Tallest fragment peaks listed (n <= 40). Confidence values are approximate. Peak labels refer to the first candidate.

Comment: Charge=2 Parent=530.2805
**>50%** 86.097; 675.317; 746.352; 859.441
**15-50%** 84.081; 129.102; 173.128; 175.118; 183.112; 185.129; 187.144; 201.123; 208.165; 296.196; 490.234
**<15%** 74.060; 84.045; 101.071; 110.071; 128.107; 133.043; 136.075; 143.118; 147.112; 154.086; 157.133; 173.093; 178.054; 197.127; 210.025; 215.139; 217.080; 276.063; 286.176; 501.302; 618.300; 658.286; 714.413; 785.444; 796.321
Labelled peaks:
immonium T 74.060
immonium Q-NH3 84.045
immonium L/I 86.097
immonium Q 101.071
int. LA-CO 157.133
a2 173.128
y1 175.118
b2-H2O 183.112
int. LA 185.129
int. TL-CO 187.144
int. TL-H2O 197.127
b2 201.123
int. TL 215.139
int. TLA 286.176
b3-H2O 296.196
y5 490.234
y6 618.300
y7-NH3 658.286
y7 675.317
y8 746.352
y9 859.441
Peptide: VTLAGQSNGGR (0.99)
Elemental formula: C42H74N16O16
Share of listed intensity explained: 78%
Bonds covered: 6 of 10
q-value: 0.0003
Protein: Carboxylesterase type B (RAM_31245, A0A9R0UB66)
Protein positions: 169-179
Species: Amycolatopsis mediterranei
Order not fixed by the main ion series: V1-T2, S7-G10

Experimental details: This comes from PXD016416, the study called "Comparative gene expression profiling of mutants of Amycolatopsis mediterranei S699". The sample was taken from Amycolatopsis mediterranei S699. The peptides come from proteins digested with trypsin. Measurements were performed with Q Exactive as the instrument.